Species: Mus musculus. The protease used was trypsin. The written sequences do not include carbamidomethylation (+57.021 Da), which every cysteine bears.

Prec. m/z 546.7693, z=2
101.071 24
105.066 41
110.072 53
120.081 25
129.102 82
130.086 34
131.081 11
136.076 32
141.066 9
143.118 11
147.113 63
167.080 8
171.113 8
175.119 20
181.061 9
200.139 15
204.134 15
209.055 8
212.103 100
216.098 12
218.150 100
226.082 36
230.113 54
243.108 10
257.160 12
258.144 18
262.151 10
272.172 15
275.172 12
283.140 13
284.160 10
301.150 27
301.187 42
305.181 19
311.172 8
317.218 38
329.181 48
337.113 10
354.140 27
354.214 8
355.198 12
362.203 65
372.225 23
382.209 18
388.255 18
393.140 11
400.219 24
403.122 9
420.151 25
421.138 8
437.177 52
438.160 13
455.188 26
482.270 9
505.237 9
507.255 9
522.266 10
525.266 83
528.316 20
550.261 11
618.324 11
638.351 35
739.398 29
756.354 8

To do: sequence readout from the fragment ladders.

The 2+ precursor ion, m/z 546.7693, has neutral mass 1091.524 Da.

y fragments, read from the C-terminus, starting with one water and one proton (19.018):
y1 147.113: +128.095 = K
y2 275.172: +128.059 = Q
y3 362.203: +87.031 = S
y4 525.266: +163.063 = Y
y5 638.351: +113.085 = L/I
y6 739.398: +101.047 = T
Intact peptide (MH+) less the final y ion: 353.13 = a gap of unknown composition

b series, N-terminal residue first, counted from a proton (1.007):
b(n) 226.082: +225.075 = a gap of unknown composition
b(n) 354.140: +128.058 = Q
b(n) 455.188: +101.048 = T

So far the sequence reads <gap 225.075>QTLYSQK, with masses in place of the unread parts. Mass does not tell L from I, so L stands for either.

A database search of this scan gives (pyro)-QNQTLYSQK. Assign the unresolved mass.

225.075: (pyro)-QN, 225.075 by calculation
Peptide mass: 1091.525 Da (calculated).

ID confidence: high
Fragment ions: y1 147.113, y2 275.172, y3 362.203, y4 525.266, y5 638.351, y6 739.398, b2 226.082, b3 354.140, b4 455.188, y1-H2O 129.102, y1-NH3 130.086, y2-H2O 257.160, y2-NH3 258.144, y4-H2O 507.255, b2-NH3 209.055, b3-NH3 337.113, b4-H2O 437.177, b4-NH3 438.160, b5-H2O 550.261, Q immonium 101.071, Y immonium 136.076